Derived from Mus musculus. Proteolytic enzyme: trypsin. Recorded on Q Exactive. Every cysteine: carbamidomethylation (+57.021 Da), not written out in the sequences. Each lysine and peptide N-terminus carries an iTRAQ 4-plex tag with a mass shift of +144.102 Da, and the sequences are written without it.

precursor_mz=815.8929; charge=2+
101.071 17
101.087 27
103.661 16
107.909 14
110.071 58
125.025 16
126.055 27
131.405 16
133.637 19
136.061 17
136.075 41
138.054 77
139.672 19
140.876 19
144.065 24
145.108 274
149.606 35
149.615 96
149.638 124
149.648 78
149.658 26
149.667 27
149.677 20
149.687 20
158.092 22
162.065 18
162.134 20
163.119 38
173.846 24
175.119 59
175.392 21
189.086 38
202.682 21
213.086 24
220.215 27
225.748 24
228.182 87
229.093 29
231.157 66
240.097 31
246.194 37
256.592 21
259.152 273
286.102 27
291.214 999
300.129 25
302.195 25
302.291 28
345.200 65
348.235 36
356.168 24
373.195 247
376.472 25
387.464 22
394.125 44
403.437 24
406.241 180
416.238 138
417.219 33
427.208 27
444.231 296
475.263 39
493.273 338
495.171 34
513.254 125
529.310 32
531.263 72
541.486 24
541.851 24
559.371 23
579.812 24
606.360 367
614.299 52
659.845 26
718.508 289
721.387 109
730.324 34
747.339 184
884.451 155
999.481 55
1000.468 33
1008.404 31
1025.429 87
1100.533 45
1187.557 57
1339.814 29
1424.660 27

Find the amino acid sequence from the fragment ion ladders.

The precursor at m/z 815.8929 with charge 2+ has a neutral mass of 1629.771 Da.

With water plus a proton (19.018) as the starting point, the y ladder from the C-terminus reads:
y1 291.214: +272.196 = K(+144.10)
y2 406.241: +115.027 = D
y3 493.273: +87.032 = S
y4 606.360: +113.087 = L/I
y5 721.387: +115.027 = D
y6 884.451: +163.064 = Y
y7 999.481: +115.030 = D
y8 1100.533: +101.052 = T
y9 1187.557: +87.024 = S
From the end of the y ladder to the whole peptide (MH+): 443.22 = a gap (residues unknown)

b ions in order from the N-terminus, measured from a proton (1.007):
b1 259.152: +258.145 = N with the terminal +144.10
b2 373.195: +114.043 = N
b3 444.231: +71.036 = A
b4 531.263: +87.032 = S
b6 747.339: +216.076 = tentatively D + T, or E + S, order unknown
b8 1025.429: +278.090 = tentatively D + Y, or F + M, or M + M(+15.99), order unknown

The match is NNASTDYDLSDK (calculated mass 1629.773 Da). The mass differences alone cannot distinguish L from I.

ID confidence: 0.99
Annotation: {"imm. Y": 136.075, "intact tag": 145.108, "int ST": 189.086, "a1": 231.157, "b1": 259.152, "y1": 291.214, "a2": 345.200, "b2-NH3": 356.168, "b2": 373.195, "int DYD": 394.125, "y2": 406.241, "a3": 416.238, "b3-NH3": 427.208, "b3": 444.231, "y3-H2O": 475.263, "y3": 493.273, "int TDYD": 495.171, "b4-H2O": 513.254, "b4": 531.263, "y4": 606.360, "b5-H2O": 614.299, "y5": 721.387, "b6": 747.339, "y6": 884.451, "y7": 999.481, "b8-NH3": 1008.404, "b8": 1025.429, "y8": 1100.533, "y9": 1187.557}